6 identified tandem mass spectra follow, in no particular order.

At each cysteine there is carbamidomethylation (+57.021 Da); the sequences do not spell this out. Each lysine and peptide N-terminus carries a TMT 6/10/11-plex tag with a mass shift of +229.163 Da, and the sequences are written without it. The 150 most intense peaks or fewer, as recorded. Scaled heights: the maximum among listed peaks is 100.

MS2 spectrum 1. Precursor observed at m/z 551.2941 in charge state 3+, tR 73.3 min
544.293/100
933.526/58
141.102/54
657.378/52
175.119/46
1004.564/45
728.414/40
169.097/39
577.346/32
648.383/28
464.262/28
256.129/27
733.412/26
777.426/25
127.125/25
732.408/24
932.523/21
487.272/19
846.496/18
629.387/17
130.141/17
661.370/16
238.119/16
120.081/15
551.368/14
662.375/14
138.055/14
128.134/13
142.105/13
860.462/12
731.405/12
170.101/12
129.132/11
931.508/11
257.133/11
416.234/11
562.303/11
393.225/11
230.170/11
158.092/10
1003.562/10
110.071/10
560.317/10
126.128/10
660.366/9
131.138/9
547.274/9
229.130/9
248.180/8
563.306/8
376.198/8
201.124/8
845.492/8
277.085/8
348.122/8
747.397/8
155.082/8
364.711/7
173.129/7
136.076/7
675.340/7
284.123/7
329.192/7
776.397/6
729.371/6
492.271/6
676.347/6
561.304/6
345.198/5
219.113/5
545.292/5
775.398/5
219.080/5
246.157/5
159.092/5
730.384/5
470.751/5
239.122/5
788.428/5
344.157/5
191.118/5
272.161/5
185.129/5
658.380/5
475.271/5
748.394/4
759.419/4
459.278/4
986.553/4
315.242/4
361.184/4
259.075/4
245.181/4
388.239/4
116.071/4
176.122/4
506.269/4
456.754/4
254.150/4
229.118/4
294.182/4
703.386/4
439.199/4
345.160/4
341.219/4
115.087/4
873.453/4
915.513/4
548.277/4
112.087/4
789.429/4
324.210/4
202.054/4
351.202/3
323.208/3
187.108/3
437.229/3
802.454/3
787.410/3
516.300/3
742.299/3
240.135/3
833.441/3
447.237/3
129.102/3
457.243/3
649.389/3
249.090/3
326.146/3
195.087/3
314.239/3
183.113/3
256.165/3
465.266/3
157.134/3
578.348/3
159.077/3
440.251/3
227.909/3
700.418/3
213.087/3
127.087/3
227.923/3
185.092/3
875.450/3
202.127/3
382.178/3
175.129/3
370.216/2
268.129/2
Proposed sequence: DAAGIAM(+15.99)EAIAFAR (prob. 99%)
Calculated monoisotopic mass: 1650.8602 Da
Ion assignments: 112.087 = immonium R-NH3, 120.081 = immonium F, 126.128 = tag reporter, 127.125 = tag reporter, 128.134 = tag reporter, 129.132 = tag reporter, 130.141 = tag reporter, 131.138 = tag reporter, 158.092 = y1-NH3+, 175.119 = y1+, 176.122 = y1+ isotope, 229.130 = y2-NH3+, 230.170 = tag ion, 246.157 = y2+, 256.165 = internal AIA, 345.198 = b1+, 348.122 = internal AM(+15.99)E, 376.198 = y3-NH3+, 388.239 = a2+, 393.225 = y3+, 416.234 = b2+, 447.237 = y4-NH3+, 459.278 = a3+, 464.262 = y4+, 465.266 = y4+ isotope, 487.272 = b3+, 516.300 = a4+, 544.293 = b4+, 545.292 = b4+ isotope, 560.317 = y5-NH3+, 577.346 = y5+, 578.348 = y5+ isotope, 629.387 = a5+, 648.383 = y6+, 649.389 = y6+ isotope, 657.378 = b5+, 658.380 = b5+ isotope, 700.418 = a6+, 728.414 = b6+, 759.419 = y7-H2O+, 777.426 = y7+, 860.462 = y8-CH4SO+, 875.450 = b7+

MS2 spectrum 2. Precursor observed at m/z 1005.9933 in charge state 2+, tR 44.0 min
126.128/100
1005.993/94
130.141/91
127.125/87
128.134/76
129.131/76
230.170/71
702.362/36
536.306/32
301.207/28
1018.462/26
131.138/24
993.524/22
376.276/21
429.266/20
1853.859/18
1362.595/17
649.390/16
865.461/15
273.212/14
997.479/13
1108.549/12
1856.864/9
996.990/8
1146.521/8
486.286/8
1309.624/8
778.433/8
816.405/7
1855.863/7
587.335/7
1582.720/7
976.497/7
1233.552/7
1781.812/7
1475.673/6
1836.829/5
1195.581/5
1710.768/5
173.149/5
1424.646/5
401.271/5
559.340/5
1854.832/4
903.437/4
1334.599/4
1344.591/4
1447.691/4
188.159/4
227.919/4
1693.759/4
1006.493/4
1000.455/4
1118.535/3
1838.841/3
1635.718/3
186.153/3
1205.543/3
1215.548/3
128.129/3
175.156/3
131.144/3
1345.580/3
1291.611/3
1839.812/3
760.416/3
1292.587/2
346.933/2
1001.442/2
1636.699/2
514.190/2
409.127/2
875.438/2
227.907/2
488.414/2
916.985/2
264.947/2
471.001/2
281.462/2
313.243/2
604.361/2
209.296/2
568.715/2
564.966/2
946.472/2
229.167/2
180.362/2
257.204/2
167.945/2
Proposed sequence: AQGTDNSDQSEICK (prob. 99%)
Calculated monoisotopic mass: 2009.9730 Da
Ion assignments: 126.128 = tag reporter, 127.125 = tag reporter, 128.129 = tag reporter, 128.134 = tag reporter, 129.131 = tag reporter, 130.141 = tag reporter, 131.138 = tag reporter, 131.144 = tag reporter, 230.170 = tag ion, 273.212 = a1+, 301.207 = b1+, 376.276 = y1+, 401.271 = a2+, 429.266 = b2+, 486.286 = b3+, 536.306 = y2+, 559.340 = a4+, 587.335 = b4+, 649.390 = y3+, 702.362 = b5+, 760.416 = y4-H2O+, 778.433 = y4+, 816.405 = b6+, 865.461 = y5+, 875.438 = a7+, 903.437 = b7+, 976.497 = y6-NH3+, 993.524 = y6+, 996.990 = precursor-H2O++, 997.479 = precursor-NH3++, 1000.455 = b8-H2O+, 1001.442 = b8-NH3+, 1005.993 = precursor++, 1006.493 = precursor++ isotope, 1018.462 = b8+, 1108.549 = y7+, 1146.521 = b9+, 1195.581 = y8+, 1215.548 = b10-H2O+, 1233.552 = b10+, 1291.611 = y9-H2O+, 1292.587 = y9-NH3+, 1309.624 = y9+, 1334.599 = a11+, 1344.591 = b11-H2O+, 1362.595 = b11+, 1424.646 = y10+, 1447.691 = a12+, 1475.673 = b12+, 1582.720 = y12+, 1635.718 = b13+, 1693.759 = y13-NH3+, 1710.768 = y13+

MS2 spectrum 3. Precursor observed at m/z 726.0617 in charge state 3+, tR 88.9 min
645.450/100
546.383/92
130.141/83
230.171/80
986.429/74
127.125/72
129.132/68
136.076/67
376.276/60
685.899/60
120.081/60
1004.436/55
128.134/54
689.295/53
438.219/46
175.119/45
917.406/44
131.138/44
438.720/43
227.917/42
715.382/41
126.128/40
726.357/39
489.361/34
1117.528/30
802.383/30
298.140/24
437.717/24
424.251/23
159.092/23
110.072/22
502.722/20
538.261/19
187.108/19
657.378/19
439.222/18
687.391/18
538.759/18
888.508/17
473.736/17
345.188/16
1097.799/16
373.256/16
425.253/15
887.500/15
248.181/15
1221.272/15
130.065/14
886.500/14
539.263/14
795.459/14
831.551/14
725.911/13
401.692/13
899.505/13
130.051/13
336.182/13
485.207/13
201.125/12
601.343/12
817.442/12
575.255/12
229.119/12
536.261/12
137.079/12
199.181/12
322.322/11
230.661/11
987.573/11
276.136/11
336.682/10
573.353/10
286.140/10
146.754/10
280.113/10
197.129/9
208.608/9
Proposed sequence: DDDNLDSLLDSVVGLK (prob. 99%)
Calculated monoisotopic mass: 2175.1676 Da
Ion assignments: 126.128 = tag reporter, 127.125 = tag reporter, 128.134 = tag reporter, 129.132 = tag reporter, 130.141 = tag reporter, 131.138 = tag reporter, 230.171 = tag ion, 376.276 = y1+, 489.361 = y2+, 546.383 = y3+, 575.255 = b3+, 645.450 = y4+, 689.295 = b4+, 802.383 = b5+, 831.551 = y6+, 917.406 = b6+, 986.429 = b7-H2O+, 1004.436 = b7+, 1117.528 = b8+

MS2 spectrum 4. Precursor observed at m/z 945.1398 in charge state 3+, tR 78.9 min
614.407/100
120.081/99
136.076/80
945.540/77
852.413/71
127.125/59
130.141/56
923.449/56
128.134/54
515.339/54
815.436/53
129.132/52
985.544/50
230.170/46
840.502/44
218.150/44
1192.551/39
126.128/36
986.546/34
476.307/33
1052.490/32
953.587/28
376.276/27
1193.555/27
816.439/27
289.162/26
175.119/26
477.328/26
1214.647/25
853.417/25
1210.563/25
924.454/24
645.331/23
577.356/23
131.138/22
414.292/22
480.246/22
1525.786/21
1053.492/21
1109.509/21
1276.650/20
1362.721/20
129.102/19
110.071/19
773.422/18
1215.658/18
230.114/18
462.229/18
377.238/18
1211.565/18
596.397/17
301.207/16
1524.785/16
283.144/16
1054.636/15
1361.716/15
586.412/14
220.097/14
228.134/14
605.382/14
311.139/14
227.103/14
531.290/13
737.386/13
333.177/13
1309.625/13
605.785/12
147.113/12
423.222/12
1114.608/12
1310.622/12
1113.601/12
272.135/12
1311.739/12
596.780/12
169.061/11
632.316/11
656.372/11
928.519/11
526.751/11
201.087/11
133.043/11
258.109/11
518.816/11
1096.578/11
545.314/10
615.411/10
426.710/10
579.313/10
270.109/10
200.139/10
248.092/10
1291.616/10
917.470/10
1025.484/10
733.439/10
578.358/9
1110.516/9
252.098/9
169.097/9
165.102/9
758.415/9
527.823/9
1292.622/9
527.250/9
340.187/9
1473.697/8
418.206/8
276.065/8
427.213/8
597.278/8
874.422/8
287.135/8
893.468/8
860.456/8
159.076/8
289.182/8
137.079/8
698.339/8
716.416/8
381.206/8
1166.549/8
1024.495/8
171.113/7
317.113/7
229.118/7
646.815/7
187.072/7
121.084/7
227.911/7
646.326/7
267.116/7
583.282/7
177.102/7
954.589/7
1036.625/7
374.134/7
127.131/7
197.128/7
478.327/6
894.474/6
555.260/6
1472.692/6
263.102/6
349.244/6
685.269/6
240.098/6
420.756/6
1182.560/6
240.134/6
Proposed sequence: FVTCDAEGTVYFTQGLGLNLENR (prob. 99%)
Calculated monoisotopic mass: 2832.3955 Da
Ion assignments: 120.081 = immonium F, 121.084 = immonium F isotope, 126.128 = tag reporter, 127.125 = tag reporter, 127.131 = tag reporter, 128.134 = tag reporter, 129.132 = tag reporter, 130.141 = tag reporter, 131.138 = tag reporter, 133.043 = immonium C(cam), 136.076 = immonium Y, 137.079 = immonium Y isotope, 159.076 = internal GT, 171.113 = internal GL, 175.119 = y1+, 187.072 = internal DA, 200.139 = internal LN-CO, 201.087 = internal AE, 228.134 = internal LN, 230.114 = internal TQ, 230.170 = tag ion, 240.098 = internal AEG-H2O, 258.109 = internal AEG, 272.135 = y2-NH3+, 276.065 = internal CD, 283.144 = internal YF-CO, 287.135 = internal TQG, 289.162 = y2+, 311.139 = internal YF, 349.244 = a1+, 377.238 = b1+, 418.206 = y3+, 476.307 = b2+, 531.290 = y4+, 577.356 = b3+, 578.358 = b3+ isotope, 645.331 = y5+, 737.386 = b4+, 758.415 = y6+, 815.436 = y7+, 816.439 = y7+ isotope, 852.413 = b5+, 853.417 = b5+ isotope, 923.449 = b6+, 924.454 = b6+ isotope, 928.519 = y8+, 985.544 = y9+, 986.546 = y9+ isotope, 1024.495 = a7+, 1052.490 = b7+, 1053.492 = b7+ isotope, 1096.578 = y10-NH3+, 1109.509 = b8+, 1110.516 = b8+ isotope, 1113.601 = y10+, 1114.608 = y10+ isotope, 1182.560 = a9+, 1192.551 = b9-H2O+, 1193.555 = b9-H2O+ isotope, 1210.563 = b9+, 1211.565 = b9+ isotope, 1214.647 = y11+, 1215.658 = y11+ isotope, 1291.616 = b10-H2O+, 1292.622 = b10-H2O+ isotope, 1309.625 = b10+, 1310.622 = b10+ isotope, 1361.716 = y12+, 1362.721 = y12+ isotope, 1472.692 = b11+, 1473.697 = b11+ isotope, 1524.785 = y13+, 1525.786 = y13+ isotope

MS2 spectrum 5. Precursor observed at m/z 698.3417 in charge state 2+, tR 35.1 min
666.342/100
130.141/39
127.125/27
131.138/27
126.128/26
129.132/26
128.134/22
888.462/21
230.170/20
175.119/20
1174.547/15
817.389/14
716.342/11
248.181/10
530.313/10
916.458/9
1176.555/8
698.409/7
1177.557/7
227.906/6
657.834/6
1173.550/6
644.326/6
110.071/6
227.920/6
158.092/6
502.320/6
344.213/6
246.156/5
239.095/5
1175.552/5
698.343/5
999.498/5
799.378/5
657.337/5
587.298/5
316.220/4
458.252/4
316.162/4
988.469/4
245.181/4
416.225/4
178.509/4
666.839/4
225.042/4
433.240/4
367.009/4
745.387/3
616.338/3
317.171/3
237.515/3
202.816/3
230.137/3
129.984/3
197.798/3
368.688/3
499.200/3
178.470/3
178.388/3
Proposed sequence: NNEETVM(+15.99)SAR (prob. 99%)
Calculated monoisotopic mass: 1394.6663 Da
Ion assignments: 126.128 = tag reporter, 127.125 = tag reporter, 128.134 = tag reporter, 129.132 = tag reporter, 130.141 = tag reporter, 131.138 = tag reporter, 158.092 = y1-NH3+, 175.119 = y1+, 230.170 = tag ion, 246.156 = y2+, 316.162 = y3-NH3+, 316.220 = a1+, 344.213 = b1+, 416.225 = y4-CH4SO+, 458.252 = b2+, 587.298 = b3+, 616.338 = y6-CH4SO+, 666.342 = precursor-CH4SO++, 666.839 = precursor-CH4SO++ isotope, 698.343 = precursor++, 716.342 = b4+, 745.387 = y7-CH4SO+, 799.378 = b5-H2O+, 817.389 = b5+, 888.462 = a6+, 916.458 = b6+, 988.469 = y9-CH4SO+, 999.498 = b7-CH4SO+

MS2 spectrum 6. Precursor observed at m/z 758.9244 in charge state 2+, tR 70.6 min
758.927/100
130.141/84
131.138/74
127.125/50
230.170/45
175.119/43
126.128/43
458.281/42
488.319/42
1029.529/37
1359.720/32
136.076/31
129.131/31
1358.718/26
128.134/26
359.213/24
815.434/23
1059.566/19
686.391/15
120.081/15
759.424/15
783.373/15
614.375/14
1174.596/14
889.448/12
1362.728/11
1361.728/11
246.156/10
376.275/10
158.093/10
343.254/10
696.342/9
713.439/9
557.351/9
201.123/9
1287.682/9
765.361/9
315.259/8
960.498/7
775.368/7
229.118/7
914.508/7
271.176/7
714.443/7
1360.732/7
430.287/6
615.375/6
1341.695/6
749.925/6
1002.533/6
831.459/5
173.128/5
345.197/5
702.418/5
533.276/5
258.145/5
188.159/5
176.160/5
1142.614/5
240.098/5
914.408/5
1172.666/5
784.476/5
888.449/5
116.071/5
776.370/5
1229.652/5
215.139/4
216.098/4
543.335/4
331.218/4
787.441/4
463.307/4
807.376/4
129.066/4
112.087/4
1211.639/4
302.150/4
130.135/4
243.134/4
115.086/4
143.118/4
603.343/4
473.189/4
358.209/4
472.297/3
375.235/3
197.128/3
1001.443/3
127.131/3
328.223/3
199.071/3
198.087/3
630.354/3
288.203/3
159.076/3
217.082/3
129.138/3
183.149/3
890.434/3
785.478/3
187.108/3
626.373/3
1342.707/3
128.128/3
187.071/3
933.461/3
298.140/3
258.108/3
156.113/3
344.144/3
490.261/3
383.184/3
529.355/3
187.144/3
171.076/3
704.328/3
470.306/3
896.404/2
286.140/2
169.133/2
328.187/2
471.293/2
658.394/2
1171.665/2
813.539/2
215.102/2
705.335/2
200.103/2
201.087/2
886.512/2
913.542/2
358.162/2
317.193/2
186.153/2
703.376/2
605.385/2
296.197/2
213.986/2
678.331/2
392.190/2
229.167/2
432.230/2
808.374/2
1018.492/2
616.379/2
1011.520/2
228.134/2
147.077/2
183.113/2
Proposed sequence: LDVEEVDLSLR (prob. 99%)
Calculated monoisotopic mass: 1515.8347 Da
Ion assignments: 112.087 = immonium R-NH3, 126.128 = tag reporter, 127.125 = tag reporter, 127.131 = tag reporter, 128.128 = tag reporter, 128.134 = tag reporter, 129.131 = tag reporter, 129.138 = tag reporter, 130.135 = tag reporter, 130.141 = tag reporter, 131.138 = tag reporter, 158.093 = y1-NH3+, 173.128 = internal LS-CO, 175.119 = y1+, 183.113 = internal LS-H2O, 187.108 = internal DV-CO, 201.123 = internal LS, 215.102 = internal DV, 229.118 = internal VE, 230.170 = tag ion, 271.176 = y2-NH3+, 288.203 = y2+, 315.259 = a1+, 328.187 = internal VDL, 343.254 = b1+, 344.144 = internal DVE, 358.162 = internal VEE, 358.209 = y3-NH3+, 375.235 = y3+, 430.287 = a2+, 458.281 = b2+, 470.306 = y4-H2O+, 471.293 = y4-NH3+, 473.189 = internal DVEE, 488.319 = y4+, 529.355 = a3+, 557.351 = b3+, 603.343 = y5+, 658.394 = a4+, 686.391 = b4+, 702.418 = y6+, 749.925 = precursor-H2O++, 758.927 = precursor++, 759.424 = precursor++ isotope, 787.441 = a5+, 815.434 = b5+, 831.459 = y7+, 886.512 = a6+, 914.508 = b6+, 960.498 = y8+, 1011.520 = b7-H2O+, 1029.529 = b7+, 1059.566 = y9+, 1142.614 = b8+, 1174.596 = y10+, 1211.639 = b9-H2O+, 1229.652 = b9+

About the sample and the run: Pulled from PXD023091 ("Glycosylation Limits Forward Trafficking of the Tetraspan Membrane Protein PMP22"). Organism(s): Homo sapiens. The study asks how N-glycosylation and ER quality control factors limit plasma membrane trafficking of PMP22 and its Charcot-Marie-Tooth disease variants. Myc-tagged wild type, glycosylation-deficient N41Q and unstable L16P PMP22 were expressed in HEK293 cells and co-immunoprecipitated with anti-myc beads; interacting proteins were quantified by TMT 6-plex against mock (untagged) controls. Recorded for this sample: strain: HEK293; material: cell lysate; treatment: anti-myc co-immunoprecipitation (PMP22 bait); extract: anti-myc immunoprecipitate; method: TMT 6-plex, MudPIT LC-MS/MS. The protease here was trypsin. Precursors were fragmented using HCD.